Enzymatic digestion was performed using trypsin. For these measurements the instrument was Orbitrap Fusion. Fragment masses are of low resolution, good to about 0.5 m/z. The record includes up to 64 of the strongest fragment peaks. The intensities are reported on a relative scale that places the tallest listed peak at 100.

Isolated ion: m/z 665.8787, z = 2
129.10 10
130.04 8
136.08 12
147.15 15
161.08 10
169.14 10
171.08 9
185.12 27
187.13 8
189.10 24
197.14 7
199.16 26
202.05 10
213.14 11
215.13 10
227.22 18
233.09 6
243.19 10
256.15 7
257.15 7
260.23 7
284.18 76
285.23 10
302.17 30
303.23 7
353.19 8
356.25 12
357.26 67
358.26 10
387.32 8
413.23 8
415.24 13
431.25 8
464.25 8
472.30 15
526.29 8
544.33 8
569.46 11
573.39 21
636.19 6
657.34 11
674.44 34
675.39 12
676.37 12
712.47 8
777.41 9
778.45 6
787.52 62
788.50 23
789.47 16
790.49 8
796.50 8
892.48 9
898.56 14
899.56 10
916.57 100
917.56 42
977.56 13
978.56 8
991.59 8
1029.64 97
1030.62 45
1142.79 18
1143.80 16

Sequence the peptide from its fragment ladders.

A neutral mass of 1329.743 Da follows from the precursor at m/z 665.8787 with charge 2+.

y ladder, starting at 19.018 for water plus a proton, read from the C-terminus:
y1 147.15: +128.13 = K/Q
y2 260.23: +113.08 = L/I
y3 357.26: +97.03 = P
y4 472.30: +115.04 = D
y5 573.39: +101.09 = T
y6 674.44: +101.05 = T
y7 787.52: +113.08 = L/I
y8 916.57: +129.05 = E
y9 1029.64: +113.07 = L/I
y10 1142.79: +113.15 = L/I
From: last y ion; to: whole peptide (MH+); difference: 187.96 = perhaps G + M, or S + T (order unknown)

With a proton (1.007) as the starting point, the b ladder from the N-terminus reads:
b2 189.10: +188.09 = perhaps G + M, or S + T (order unknown)
b3 302.17: +113.07 = L/I
b4 415.24: +113.07 = L/I
b5 544.33: +129.09 = E

Result: {188.09}LLELTTDPL(K/Q), incomplete where a mass is shown. Mass does not tell L from I, so L stands for either.

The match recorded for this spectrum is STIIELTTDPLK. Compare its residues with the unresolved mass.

188.09 = ST (calculated 188.080)
The peptide's calculated mass is 1329.739 Da.

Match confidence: 0.99
Annotation:
m/z 147.15: y1 +K
m/z 260.23: y2 +L
m/z 357.26: y3 +P
m/z 472.30: y4 +D
m/z 573.39: y5 +T
m/z 674.44: y6 +T
m/z 787.52: y7 +L
m/z 916.57: y8 +E
m/z 1029.64: y9 +I
m/z 1142.79: y10 +I
m/z 189.10: b2 +ST
m/z 302.17: b3 +I
m/z 415.24: b4 +I
m/z 544.33: b5 +E
m/z 129.10: y1-18
m/z 243.19: y2-17
m/z 898.56: y8-18
m/z 171.08: b2-18
m/z 284.18: b3-18
m/z 526.29: b5-18
m/z 161.08: a2
m/z 387.32: a4
m/z 358.26: y3 M+1
m/z 675.39: y6 M+1
m/z 788.50: y7 M+1
m/z 917.56: y8 M+1
m/z 1030.62: y9 M+1
m/z 1143.80: y10 M+1